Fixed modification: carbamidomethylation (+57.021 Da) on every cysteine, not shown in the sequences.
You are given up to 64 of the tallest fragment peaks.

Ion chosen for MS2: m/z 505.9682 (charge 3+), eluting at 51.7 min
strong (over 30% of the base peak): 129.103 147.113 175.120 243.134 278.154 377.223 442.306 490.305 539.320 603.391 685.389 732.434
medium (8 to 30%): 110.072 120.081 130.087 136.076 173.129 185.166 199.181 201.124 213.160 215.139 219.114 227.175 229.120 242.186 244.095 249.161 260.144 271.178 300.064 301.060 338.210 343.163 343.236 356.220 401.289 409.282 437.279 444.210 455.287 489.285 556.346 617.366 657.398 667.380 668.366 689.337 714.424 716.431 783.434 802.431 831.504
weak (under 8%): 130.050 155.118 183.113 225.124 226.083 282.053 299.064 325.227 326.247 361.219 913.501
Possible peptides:
* KITVNEVELLVMK 99%
Calculated mass: 1514.8742 Da; Backbone bonds with an ion: 11 of 12; From protein: 26S proteasome non-ATPase regulatory subunit 13 (PSMD13, Q9UNM6); Position in protein: 301-313; Protein's organism: Homo sapiens; Observed mass: 1514.883 Da
Peak labels: [(147.11, "y1"), (278.15, "y2"), (377.22, "y3"), (490.31, "y4"), (603.39, "y5"), (732.43, "y6"), (831.50, "y7"), (242.19, "b2"), (343.24, "b3"), (442.31, "b4"), (556.35, "b5"), (685.39, "b6"), (913.50, "b8"), (129.10, "y1-H2O"), (130.09, "y1-NH3"), (260.14, "y2-H2O"), (714.42, "y6-H2O"), (325.23, "b3-H2O"), (539.32, "b5-NH3"), (667.38, "b6-H2O"), (668.37, "b6-NH3"), (657.40, "a6"), (173.13, "internal TV-CO"), (183.11, "internal TV-H2O"), (185.17, "internal LV-CO"), (199.18, "internal LL-CO"), (201.12, "internal TV"), (213.16, "internal LV"), (215.14, "internal IT"), (225.12, "internal EL-H2O"), (226.08, "internal NE-H2O"), (227.18, "internal LL"), (229.12, "internal EV"), (243.13, "internal EL"), (244.10, "internal NE"), (326.25, "internal LLV"), (338.21, "internal ELL-H2O"), (343.16, "internal VNE"), (356.22, "internal ELL"), (444.21, "internal TVNE"), (455.29, "internal VELL")]

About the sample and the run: Biological source: Homo sapiens. Fragmentation mode: HCD.